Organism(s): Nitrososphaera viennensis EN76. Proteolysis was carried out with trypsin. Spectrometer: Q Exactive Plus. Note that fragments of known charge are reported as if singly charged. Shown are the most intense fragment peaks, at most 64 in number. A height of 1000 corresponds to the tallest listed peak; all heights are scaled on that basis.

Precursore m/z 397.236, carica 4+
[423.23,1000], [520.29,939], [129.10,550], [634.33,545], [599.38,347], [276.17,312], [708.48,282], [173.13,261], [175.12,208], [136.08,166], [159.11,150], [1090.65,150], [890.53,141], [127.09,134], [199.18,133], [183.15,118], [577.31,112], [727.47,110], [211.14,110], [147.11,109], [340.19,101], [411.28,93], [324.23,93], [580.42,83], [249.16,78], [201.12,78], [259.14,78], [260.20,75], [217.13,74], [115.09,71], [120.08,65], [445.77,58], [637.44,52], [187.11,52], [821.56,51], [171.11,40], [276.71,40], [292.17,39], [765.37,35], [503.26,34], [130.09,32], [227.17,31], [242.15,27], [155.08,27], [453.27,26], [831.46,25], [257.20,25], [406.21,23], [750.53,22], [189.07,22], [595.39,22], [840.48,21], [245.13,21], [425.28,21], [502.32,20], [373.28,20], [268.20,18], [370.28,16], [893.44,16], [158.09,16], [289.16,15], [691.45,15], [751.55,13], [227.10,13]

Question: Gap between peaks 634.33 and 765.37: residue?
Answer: The gap equals 131.04 and corresponds to methionine (M), which has a residue mass of 131.04.

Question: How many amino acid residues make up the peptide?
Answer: A total of 15 residues.

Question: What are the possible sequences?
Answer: KKPILIGAMGGPFTR - confident

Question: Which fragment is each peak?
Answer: 175.12 (y1 +R); 276.17 (y2 +T); 423.23 (y3 +F); 520.29 (y4 +P); 577.31 (y5 +G); 289.16 (y5++); 634.33 (y6 +G); 765.37 (y7 +M); 257.20 (b2 +KK); 129.10 (b2++); 580.42 (b5 +PIL); 750.53 (b7 +IG); 821.56 (b8 +A); 411.28 (b8++); 158.09 (y1-NH3); 259.14 (y2-NH3); 406.21 (y3-NH3); 503.26 (y4-NH3); 127.09 (internal GP-CO); 155.08 (internal GP); 171.11 (internal IG); 183.15 (internal PI-CO); 189.07 (internal MG); 199.18 (internal IL-CO); 211.14 (internal PI); 217.13 (internal PF-CO); 227.17 (internal IL); 242.15 (internal IGA); 245.13 (internal PF); 324.23 (internal PIL); 120.08 (imm(F))

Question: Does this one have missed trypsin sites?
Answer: Count: 1. Location: after K1.

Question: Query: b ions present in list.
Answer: b2, b5, b7 and b8.

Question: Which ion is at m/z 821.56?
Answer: You are looking at b8 at m/z 821.56, which corresponds to the first 8 residues (KKPILIGA), charge 1+.

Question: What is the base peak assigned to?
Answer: m/z 423.23: y3, the last 3 residues (FTR), charge 1+.